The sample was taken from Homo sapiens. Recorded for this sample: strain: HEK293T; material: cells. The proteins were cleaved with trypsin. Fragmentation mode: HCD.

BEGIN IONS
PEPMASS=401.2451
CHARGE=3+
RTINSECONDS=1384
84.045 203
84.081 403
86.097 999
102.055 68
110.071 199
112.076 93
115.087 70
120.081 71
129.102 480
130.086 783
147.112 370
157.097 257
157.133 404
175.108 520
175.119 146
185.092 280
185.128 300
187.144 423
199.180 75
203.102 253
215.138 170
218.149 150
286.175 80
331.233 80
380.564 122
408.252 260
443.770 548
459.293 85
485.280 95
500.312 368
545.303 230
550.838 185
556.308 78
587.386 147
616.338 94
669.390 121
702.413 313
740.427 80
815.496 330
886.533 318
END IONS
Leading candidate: TTLALDKQLAK
Estimated confidence: 99%
Next best: none
Formula: C53H96N14O17
Theoretical neutral mass: 1200.7078 Da
Error: +4.7 ppm
Backbone bonds with an ion: 10 of 10
Source protein: BRD4-interacting chromatin-remodeling complex-associated protein (BICRA, Q9NZM4)
Position in protein: 1185-1195
Species: Homo sapiens
Precursor neutral mass: 1200.713 Da
Stretches of unproven order: none
Fragment ions: 86.097 [imm L/I]; 130.086 [y1-NH3]; 443.770 [y8++]; 175.108 [a2]; 129.102 [y1-H2O]; 187.144 [int(TL-CO)]; 157.133 [int(LA-CO)]; 84.081 [imm K-NH3]; 147.112 [y1]; 500.312 [b5]; 815.496 [y7]; 886.533 [y8]; 702.413 [y6]; 185.128 [int(LA)]; 185.092 [b2-H2O]; 408.252 [y7++]; 203.102 [b2]; 84.045 [imm Q-NH3]; 550.838 [y10++]; 215.138 [int(TL)]; 218.149 [y2]; 587.386 [y5]; 459.293 [y4]; 331.233 [y3]; 286.175 [int(TLA)]